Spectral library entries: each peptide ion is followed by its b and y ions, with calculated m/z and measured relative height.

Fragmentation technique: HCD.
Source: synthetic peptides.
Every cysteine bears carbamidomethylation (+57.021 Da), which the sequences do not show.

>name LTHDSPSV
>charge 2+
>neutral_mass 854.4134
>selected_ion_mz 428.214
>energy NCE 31
mz | rel. int. | annotation
118.0863 | 88.0 | y1+
205.1183 | 39.0 | y2+
215.1390 | 3.0 | b2+
277.6321 | 6.0 | b5++
302.1711 | 8.0 | y3+
326.1585 | 16.0 | b6++
352.1979 | 22.0 | b3+
369.6745 | 4.0 | b7++
467.2249 | 38.0 | b4+
554.2569 | 100.0 | b5+
641.2889 | 2.0 | y6+
738.3417 | 31.0 | b7+

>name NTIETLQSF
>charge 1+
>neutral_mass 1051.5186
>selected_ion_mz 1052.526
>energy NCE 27
mz | rel. int. | annotation
166.0863 | 10.9 | y1+
216.0979 | 50.0 | b2+
253.1183 | 3.1 | y2+
329.1819 | 65.6 | b3+
381.1768 | 35.9 | y3+
458.2245 | 65.6 | b4+
494.2609 | 10.9 | y4+
559.2722 | 100.0 | b5+
595.3086 | 15.6 | y5+
672.3563 | 46.9 | b6+
724.3512 | 10.9 | y6+
800.4149 | 17.2 | b7+
837.4352 | 4.7 | y7+
887.4469 | 17.2 | b8+

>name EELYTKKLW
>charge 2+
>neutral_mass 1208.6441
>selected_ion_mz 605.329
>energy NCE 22
mz | rel. int. | annotation
205.0972 | 69.0 | y1+
259.0925 | 60.0 | b2+
318.1812 | 26.0 | y2+
372.1765 | 31.0 | b3+
419.7447 | 9.0 | y6++
446.2762 | 14.0 | y3+
476.2867 | 100.0 | y7++
503.2844 | 34.0 | b8++
540.8080 | 29.0 | y8++
574.3712 | 13.0 | y4+
675.4188 | 51.0 | y5+
838.4822 | 67.0 | y6+
892.4775 | 31.0 | b7+
951.5662 | 37.0 | y7+
1005.5615 | 68.0 | b8+

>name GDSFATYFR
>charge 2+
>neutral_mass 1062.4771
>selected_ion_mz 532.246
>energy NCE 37
mz | rel. int. | annotation
173.0557 | 19.0 | b2+
175.1190 | 25.0 | y1+
260.0877 | 15.0 | b3+
322.1874 | 12.0 | y2+
485.2507 | 20.0 | y3+
586.2984 | 58.0 | y4+
657.3355 | 100.0 | y5+
804.4039 | 18.0 | y6+
891.4359 | 11.0 | y7+

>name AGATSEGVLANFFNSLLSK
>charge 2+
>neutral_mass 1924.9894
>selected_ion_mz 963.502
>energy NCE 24
mz | rel. int. | annotation
147.1128 | 11.0 | y1+
200.1030 | 6.0 | b3+
234.1448 | 24.0 | y2+
301.1506 | 11.0 | b4+
347.2289 | 29.0 | y3+
460.3130 | 7.0 | y4+
517.2253 | 12.0 | b6+
547.3450 | 9.0 | y5+
574.2467 | 12.0 | b7+
661.3879 | 18.0 | y6+
673.3151 | 31.0 | b8+
786.3992 | 24.0 | b9+
808.4564 | 24.0 | y7+
813.4303 | 10.0 | y15++
857.4363 | 22.0 | b10+
955.5247 | 30.0 | y8+
1069.5676 | 52.0 | y9+
1118.5476 | 5.0 | b12+
1140.6047 | 91.0 | y10+
1253.6888 | 100.0 | y11+
1265.6161 | 5.0 | b13+
1352.7573 | 17.0 | y12+
1409.7787 | 52.0 | y13+
1538.8213 | 13.0 | y14+
1579.7751 | 7.0 | b16+
1625.8534 | 16.0 | y15+
1779.8912 | 6.0 | b18+

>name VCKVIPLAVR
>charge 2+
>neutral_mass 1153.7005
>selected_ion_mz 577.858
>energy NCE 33
mz | rel. int. | annotation
175.1190 | 13.0 | y1+
260.1064 | 45.0 | b2+
274.1874 | 2.0 | y2+
345.2245 | 2.0 | y3+
388.2013 | 22.0 | b3+
448.3080 | 21.0 | y8++
458.3085 | 2.0 | y4+
487.2697 | 29.0 | b4+
528.3234 | 40.0 | y9++
555.3613 | 100.0 | y5+
600.3538 | 10.0 | b5+
668.4454 | 78.0 | y6+
697.4066 | 3.0 | b6+
767.5138 | 80.0 | y7+
895.6088 | 60.0 | y8+
1055.6394 | 3.0 | y9+